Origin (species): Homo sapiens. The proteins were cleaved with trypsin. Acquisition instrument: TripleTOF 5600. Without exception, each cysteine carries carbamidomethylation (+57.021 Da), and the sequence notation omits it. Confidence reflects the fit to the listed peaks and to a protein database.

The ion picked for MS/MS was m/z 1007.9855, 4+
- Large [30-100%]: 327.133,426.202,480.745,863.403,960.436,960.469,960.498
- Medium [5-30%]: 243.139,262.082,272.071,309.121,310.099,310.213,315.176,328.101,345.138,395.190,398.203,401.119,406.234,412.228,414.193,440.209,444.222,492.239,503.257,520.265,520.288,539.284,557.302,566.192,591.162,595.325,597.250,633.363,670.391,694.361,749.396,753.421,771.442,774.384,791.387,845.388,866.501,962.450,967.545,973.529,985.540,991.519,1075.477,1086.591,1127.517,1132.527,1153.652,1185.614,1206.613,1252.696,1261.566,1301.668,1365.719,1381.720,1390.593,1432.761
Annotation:
406.234  y4
520.265  y5
633.363  y6
863.403  y8
960.469  y9
1075.477  y10
1132.527  y11
1261.566  y12
1390.593  y13
345.138  b3
557.302  b5
985.540  b9
845.388  y8-H2O
327.133  b3-H2O
426.202  b4-H2O
539.284  b5-H2O
753.421  b7-H2O
866.501  b8-H2O
967.545  b9-H2O
566.192  int(FECE)
Match: ESQVLLTLTNPVENLTHVTLFECEEGDPDDINSTAK [0.90]
Mods: only the fixed ones
Calculated mass: 4027.9208 Da
Error: -2.0 ppm
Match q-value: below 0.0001
Organism: Homo sapiens